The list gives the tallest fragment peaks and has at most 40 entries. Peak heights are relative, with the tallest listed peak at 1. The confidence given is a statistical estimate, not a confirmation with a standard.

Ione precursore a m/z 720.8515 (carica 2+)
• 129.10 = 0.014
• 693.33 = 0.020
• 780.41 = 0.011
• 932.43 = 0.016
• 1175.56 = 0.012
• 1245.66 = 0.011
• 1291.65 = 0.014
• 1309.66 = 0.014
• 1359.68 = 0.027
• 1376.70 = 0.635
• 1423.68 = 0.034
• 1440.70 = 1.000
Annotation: 780.41 = y6, 932.43 = b7, 1291.65 = b10 +LFV, 1175.56 = b9-NH3, 1440.70 = precursor
Proposed sequence: RM[+15.9949]LEDRDLFVM - probable
Formula: C61H101N17O19S2
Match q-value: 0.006
From protein: Eukaryotic translation initiation factor 3 subunit A (EIF3A, Q14152)
Location: 752-762
Observed mass: 1439.688 Da

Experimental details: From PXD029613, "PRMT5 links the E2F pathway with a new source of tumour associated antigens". Sample source (organism): Homo sapiens. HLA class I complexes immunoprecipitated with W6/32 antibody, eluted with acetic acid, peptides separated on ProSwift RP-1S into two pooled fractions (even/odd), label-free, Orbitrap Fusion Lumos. Sample conditions: strain: HCT116; material: colon cancer cells. The peptides were measured without protease digestion. Instrument for these spectra: Orbitrap Fusion Lumos.